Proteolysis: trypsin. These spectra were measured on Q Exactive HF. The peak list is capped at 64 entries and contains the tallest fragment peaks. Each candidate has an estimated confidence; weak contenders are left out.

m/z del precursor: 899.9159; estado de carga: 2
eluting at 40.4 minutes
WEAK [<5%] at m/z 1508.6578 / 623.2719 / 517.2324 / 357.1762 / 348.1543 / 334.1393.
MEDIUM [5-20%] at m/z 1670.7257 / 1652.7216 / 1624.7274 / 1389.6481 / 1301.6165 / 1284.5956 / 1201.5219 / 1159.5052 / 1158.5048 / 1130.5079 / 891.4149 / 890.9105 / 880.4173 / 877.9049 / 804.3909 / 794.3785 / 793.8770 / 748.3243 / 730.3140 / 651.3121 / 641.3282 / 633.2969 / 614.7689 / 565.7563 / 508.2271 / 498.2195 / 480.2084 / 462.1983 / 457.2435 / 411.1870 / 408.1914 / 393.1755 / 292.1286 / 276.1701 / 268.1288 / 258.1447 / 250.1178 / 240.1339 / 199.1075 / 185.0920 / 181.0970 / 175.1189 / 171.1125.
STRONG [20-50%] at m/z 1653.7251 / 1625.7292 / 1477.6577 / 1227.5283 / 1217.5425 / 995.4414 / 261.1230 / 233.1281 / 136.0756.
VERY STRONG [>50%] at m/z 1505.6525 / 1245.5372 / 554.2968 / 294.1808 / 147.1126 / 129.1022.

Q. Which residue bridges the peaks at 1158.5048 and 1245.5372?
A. The spacing comes out at 87.0324. That corresponds to serine (S), residue mass 87.0320.

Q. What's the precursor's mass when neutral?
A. Subtract 1.00728 from the m/z and multiply the result by 2: 1797.817 Da.

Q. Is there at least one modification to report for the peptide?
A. Yes (cyclisation to pyroglutamate on the N-terminus).

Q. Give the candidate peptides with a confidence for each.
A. (-17.03)-QTPTSPERDYSPYFK
Chance of being right: 99%

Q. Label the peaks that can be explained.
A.
y1-H2O 129.1022
immonium Y 136.0756
y1 147.1126
int(TP-CO) 171.1125
int(TP-H2O) 181.0970
a2 185.0920
int(TP) 199.1075
int(PY-CO) 233.1281
int(PY) 261.1230
y2-H2O 276.1701
b3-H2O 292.1286
y2 294.1808
int(YSP) 348.1543
b4-H2O 393.1755
int(PYF) 408.1914
b4 411.1870
y3 457.2435
b5-H2O 480.2084
b5 498.2195
y4 554.2968
b11++ 623.2719
y5 641.3282
y10++ 651.3121
int(PERDYS) 748.3243
y13++ 793.8770
y13++ isotope 794.3785
y6 804.3909
b8 880.4173
precursor-H2O++ 890.9105
precursor-H2O++ isotope 891.4149
b9 995.4414
a10 1130.5079
b10 1158.5048
b10 isotope 1159.5052
a11 1217.5425
b11-H2O 1227.5283
b11 1245.5372
y10-NH3 1284.5956
y10 1301.6165
a13 1477.6577
b13 1505.6525
a14 1624.7274
a14 isotope 1625.7292
b14 1652.7216
b14 isotope 1653.7251

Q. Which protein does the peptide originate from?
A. IF rod domain-containing protein (KRT13, A0A3Q1LJB2), residues 139 to 153.

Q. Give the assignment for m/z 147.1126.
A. m/z 147.1126 is y1: the last residue (K), charge 1+.

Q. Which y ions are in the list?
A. y1, y2, y3, y4, y5, y6, y10 and y13.